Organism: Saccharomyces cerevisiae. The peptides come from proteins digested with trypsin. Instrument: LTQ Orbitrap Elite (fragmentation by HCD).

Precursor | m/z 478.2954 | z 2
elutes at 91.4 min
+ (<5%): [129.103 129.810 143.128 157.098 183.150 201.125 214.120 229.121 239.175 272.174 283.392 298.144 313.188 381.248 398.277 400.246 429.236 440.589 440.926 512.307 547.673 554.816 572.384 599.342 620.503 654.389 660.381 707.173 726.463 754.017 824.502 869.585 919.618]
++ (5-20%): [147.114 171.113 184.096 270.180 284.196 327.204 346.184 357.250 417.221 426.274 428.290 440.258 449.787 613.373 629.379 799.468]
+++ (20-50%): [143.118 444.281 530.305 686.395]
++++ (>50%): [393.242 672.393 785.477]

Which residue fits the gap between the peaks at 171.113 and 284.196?
That is a gap of 113.083, so it matches leucine or isoleucine (L/I) (residue mass 113.084).

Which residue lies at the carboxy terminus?
Lysine (K)

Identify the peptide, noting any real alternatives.
GLIK[Succinyl]SPIK
How sure: 99%

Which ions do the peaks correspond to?
147.114 → y1
357.250 → y3
444.281 → y4
672.393 → y5
785.477 → y6
393.242 → y6++
449.787 → y7++
171.113 → b2
284.196 → b3
512.307 → b4
599.342 → b5
129.103 → y1-H2O
426.274 → y4-H2O
143.118 → a2
429.236 → int IK[Succinyl]S

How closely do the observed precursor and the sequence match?
+1.3 ppm, based on a calculated m/z of 478.2948.

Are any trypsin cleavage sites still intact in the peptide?
No site was missed.

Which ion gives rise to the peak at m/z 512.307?
m/z 512.307 is labelled b4, which refers to the first 4 residues (GLIK), charge 1+.

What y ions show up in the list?
y1, y3, y4, y5, y6 and y7.